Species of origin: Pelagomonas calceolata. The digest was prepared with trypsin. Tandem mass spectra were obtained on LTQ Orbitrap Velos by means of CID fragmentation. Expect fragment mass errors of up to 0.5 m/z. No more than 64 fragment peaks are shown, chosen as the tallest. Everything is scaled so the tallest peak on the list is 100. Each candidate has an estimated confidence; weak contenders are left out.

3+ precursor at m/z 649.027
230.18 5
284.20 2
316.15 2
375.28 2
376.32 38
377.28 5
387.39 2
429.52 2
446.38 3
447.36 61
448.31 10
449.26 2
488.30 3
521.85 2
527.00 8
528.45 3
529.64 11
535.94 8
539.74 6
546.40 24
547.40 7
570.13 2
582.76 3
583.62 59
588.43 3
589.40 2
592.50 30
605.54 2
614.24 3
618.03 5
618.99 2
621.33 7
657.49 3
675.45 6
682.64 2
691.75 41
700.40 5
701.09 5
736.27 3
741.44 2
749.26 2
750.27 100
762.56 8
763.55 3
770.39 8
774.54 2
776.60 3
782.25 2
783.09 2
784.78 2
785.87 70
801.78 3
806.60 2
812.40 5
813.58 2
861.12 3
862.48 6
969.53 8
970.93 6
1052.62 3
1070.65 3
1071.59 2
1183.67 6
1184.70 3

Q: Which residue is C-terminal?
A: Lysine [K].

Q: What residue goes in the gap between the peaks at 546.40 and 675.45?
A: Gap: 129.05 | Match: glutamate (E) | Residue mass: 129.04

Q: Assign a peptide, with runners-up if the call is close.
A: [TMT6plex]-YAGLDGYTISEVAK[TMT6plex] [very strong, 99%]

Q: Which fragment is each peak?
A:
* 376.32 = y1
* 447.36 = y2
* 546.40 = y3
* 675.45 = y4
* 762.56 = y5
* 806.60 = b6
* 969.53 = b7
* 1070.65 = b8
* 535.94 = b8++
* 1183.67 = b9
* 592.50 = b9++
* 700.40 = b11++
* 750.27 = b12++
* 785.87 = b13++
* 528.45 = y3-H2O
* 657.49 = y4-H2O
* 446.38 = b2-H2O
* 583.62 = b9-H2O++
* 691.75 = b11-H2O++
* 377.28 = y1 isotope
* 448.31 = y2 isotope
* 547.40 = y3 isotope
* 763.55 = y5 isotope
* 1071.59 = b8 isotope
* 1184.70 = b9 isotope

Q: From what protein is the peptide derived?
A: Enoyl-[acyl-carrier-protein] reductase (NADH) (PECAL_2P14450, A0A8J2SJX8), residues 128 to 141.